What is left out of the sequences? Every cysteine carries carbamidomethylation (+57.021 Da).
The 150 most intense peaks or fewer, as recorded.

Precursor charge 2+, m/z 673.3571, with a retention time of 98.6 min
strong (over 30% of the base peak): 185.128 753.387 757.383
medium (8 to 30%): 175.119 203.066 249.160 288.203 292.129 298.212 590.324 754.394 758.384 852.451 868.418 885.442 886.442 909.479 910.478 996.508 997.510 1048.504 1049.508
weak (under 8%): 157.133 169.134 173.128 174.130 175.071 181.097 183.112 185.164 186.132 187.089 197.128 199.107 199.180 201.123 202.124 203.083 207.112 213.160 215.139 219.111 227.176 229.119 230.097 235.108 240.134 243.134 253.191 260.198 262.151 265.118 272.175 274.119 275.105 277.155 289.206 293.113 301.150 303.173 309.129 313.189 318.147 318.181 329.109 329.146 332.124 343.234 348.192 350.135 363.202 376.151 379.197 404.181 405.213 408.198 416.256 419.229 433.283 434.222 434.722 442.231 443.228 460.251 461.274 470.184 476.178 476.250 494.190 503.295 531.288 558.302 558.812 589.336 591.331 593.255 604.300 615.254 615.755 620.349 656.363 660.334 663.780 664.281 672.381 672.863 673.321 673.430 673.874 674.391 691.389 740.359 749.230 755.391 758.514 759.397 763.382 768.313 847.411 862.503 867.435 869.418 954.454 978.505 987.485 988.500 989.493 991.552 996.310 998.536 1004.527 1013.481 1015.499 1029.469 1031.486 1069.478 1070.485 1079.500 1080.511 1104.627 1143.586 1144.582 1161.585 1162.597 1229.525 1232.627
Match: IALYQPEAGDLR (high, 99%)
Modifications: none
Chemical formula: C60H96N16O19
Theoretical neutral mass: 1344.7038 Da
Precursor error: -3.1 ppm
Intensity explained: 49%
Cleavages seen: 10 of 11
Specificity: one end was not made by the enzyme
Residues the ladder does not order: G9-D10
Explained peaks:
157.133 → a2
175.119 → y1
185.128 → b2
186.132 → b2 M+1
201.123 → int DL-CO
229.119 → int DL
249.160 → int LY-CO
277.155 → int LY
288.203 → y2
289.206 → y2 M+1
292.129 → int YQ
298.212 → b3
348.192 → int ALY
379.197 → y7^2
405.213 → int LYQ
433.283 → a4
434.222 → y8-H2O^2
434.722 → y8-H2O^2 M+1
443.228 → y8^2
460.251 → y4
461.274 → b4
476.250 → int ALYQ
531.288 → y5
589.336 → b5
660.334 → y6
740.359 → y7-NH3
757.383 → y7
758.384 → y7 M+1
867.435 → y8-H2O
868.418 → y8-NH3
869.418 → y8-NH3 M+1
885.442 → y8
886.442 → y8 M+1
1031.486 → y9-NH3
1048.504 → y9
1049.508 → y9 M+1
1143.586 → y10-H2O
1144.582 → y10-H2O M+1
1161.585 → y10
1162.597 → y10 M+1
1232.627 → y11

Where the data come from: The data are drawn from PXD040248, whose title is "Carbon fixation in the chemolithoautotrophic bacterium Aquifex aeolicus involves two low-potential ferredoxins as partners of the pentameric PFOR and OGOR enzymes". The sample derives from Aquifex aeolicus. Conditions of this sample: strain: VF5; material: cells; medium: SME mineral medium with thiosulfate under H2/CO2; time: late exponential phase; extract: total protein extract (5% SDS), S-Trap digestion. The protease used was trypsin. Fragmentation was carried out by HCD, with Q Exactive as the instrument.